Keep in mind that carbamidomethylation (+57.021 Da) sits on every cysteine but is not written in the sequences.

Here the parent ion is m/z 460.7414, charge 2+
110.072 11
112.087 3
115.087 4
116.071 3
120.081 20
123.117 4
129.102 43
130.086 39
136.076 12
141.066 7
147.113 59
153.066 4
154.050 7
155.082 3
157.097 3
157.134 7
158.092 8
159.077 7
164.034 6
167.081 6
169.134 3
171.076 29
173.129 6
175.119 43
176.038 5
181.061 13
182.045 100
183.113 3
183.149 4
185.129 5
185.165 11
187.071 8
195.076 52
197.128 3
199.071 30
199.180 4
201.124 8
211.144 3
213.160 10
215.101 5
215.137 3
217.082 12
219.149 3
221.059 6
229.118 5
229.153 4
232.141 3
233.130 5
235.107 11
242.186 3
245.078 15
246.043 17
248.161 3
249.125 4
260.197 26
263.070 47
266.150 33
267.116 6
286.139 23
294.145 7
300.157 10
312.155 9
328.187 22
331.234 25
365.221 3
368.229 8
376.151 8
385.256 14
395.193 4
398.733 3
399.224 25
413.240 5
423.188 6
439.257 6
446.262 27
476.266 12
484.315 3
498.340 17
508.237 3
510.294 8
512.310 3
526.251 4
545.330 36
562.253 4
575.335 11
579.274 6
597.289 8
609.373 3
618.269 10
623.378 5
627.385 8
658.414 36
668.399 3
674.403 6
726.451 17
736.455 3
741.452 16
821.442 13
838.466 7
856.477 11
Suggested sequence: DM[+15.9949]LVDALK - very strong, 99%
Modified residues: oxidation on M2; Monoisotopic mass: 919.4685 Da; Mass error: -0.2 ppm; Explained intensity: 39%; Cleavages seen: 6 of 7; Order not fixed by the main ion series: D1-M2
Peaks accounted for: 129.102 = y1-H2O; 130.086 = y1-NH3; 147.113 = y1; 199.071 = b2-CH4SO; 242.186 = y2-H2O; 260.197 = y2; 263.070 = b2; 286.139 = internal-VDA; 300.157 = internal-DAL; 312.155 = b3-CH4SO; 328.187 = internal-LVD; 331.234 = y3; 376.151 = b3; 399.224 = internal-LVDA; 446.262 = y4; 526.251 = b5-CH4SO; 545.330 = y5; 597.289 = b6-CH4SO; 658.414 = y6; 741.452 = y7-CH4SO

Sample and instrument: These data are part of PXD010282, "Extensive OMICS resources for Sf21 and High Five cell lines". Species listed for the study: Spodoptera frugiperda and Trichoplusia ni. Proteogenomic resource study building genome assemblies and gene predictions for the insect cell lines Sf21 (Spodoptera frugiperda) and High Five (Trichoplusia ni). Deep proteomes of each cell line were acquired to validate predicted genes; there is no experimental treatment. Conditions of this sample: strain: Sf21; material: cells; extract: tryptic peptides, high pH reversed-phase prefractionated; method: MaxQuant Andromeda peak list, HCD FTMS. The protein sample was treated with trypsin for digestion. These are deconvoluted peaks, so an ion of higher charge, the precursor included, can appear at its 1+ m/z.